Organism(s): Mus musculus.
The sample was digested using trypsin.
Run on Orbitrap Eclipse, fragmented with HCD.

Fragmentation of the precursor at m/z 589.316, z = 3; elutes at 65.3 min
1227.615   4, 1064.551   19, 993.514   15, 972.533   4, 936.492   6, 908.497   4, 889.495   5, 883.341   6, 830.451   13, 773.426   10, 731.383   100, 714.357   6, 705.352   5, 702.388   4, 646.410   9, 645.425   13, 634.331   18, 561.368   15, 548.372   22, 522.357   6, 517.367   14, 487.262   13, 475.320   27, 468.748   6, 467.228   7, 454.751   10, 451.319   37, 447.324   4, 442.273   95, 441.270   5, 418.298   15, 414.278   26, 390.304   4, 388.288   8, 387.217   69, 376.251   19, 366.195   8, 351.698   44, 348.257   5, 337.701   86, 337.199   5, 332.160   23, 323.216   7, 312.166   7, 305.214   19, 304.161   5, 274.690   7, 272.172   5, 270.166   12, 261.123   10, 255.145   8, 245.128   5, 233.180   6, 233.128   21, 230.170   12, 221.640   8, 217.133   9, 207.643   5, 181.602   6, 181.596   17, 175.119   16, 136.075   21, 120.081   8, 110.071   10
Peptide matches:
1. (tmtpro)-HPYAYVPFSAGPR [99%]
Modifications: a TMTpro tag on the N-terminus
Calculated monoisotopic mass: 1764.9272 Da
Cleavages seen: 10 of 12
Measured neutral mass: 1764.926 Da
Peak labels:
- imm H, 110.071
- imm F, 120.081
- imm Y, 136.075
- y1, 175.119
- int PF-CO, 217.133
- b1++, 221.640
- int PY-CO, 233.128
- int PF, 245.128
- y2-NH3, 255.145
- int PY, 261.123
- b2++, 270.166
- y2, 272.172
- cleaved tag, 305.214
- y3-NH3, 312.166
- int PYA, 332.160
- b3++, 351.698
- y7++, 366.195
- b4++, 387.217
- a1, 414.278
- b1, 442.273
- b5++, 468.748
- y5, 487.262
- y6, 634.331
- b3, 702.388
- y7-NH3, 714.357
- y7, 731.383
- b4, 773.426
- y8, 830.451
- a5, 908.497
- b5, 936.492
- y9, 993.514
- y10, 1064.551
- y11, 1227.615